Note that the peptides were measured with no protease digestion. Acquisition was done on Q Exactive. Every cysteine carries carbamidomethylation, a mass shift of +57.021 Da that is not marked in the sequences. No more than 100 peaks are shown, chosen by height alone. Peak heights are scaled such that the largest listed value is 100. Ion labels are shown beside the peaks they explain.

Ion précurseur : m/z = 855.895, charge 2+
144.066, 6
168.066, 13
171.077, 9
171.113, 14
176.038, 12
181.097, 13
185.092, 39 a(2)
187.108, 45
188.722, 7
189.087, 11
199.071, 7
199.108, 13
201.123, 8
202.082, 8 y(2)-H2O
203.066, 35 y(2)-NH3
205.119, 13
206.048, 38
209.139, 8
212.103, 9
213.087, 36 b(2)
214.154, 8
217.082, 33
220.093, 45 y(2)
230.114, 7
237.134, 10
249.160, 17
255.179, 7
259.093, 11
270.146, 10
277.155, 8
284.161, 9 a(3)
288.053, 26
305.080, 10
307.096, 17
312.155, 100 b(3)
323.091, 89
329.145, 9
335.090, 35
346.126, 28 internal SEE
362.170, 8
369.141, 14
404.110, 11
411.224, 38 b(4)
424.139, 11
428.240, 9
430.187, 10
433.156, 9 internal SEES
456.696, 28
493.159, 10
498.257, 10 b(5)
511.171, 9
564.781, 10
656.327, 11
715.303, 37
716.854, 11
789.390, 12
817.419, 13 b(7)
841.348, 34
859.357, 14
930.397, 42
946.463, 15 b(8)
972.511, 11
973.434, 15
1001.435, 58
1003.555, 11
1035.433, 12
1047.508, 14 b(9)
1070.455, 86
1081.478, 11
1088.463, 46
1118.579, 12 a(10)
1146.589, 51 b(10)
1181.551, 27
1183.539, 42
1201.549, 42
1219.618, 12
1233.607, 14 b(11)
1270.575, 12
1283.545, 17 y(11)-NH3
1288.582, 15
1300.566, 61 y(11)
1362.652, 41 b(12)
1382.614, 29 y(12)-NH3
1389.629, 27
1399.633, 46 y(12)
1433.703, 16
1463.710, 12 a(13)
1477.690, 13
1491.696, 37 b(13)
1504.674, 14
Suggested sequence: DPVVSYRETVSEESN
Confidence in the match: almost certain
Molecular formula: C71H111N19O30 | Calculated monoisotopic mass: 1709.7744 Da | Backbone bonds with an ion: 11 of 14 | Source protein: Elongation factor 2 (Eef2, P58252) | Protein positions: 574-588 | Residues the ladder does not order: D1-P2, Y6-R7, S14-N15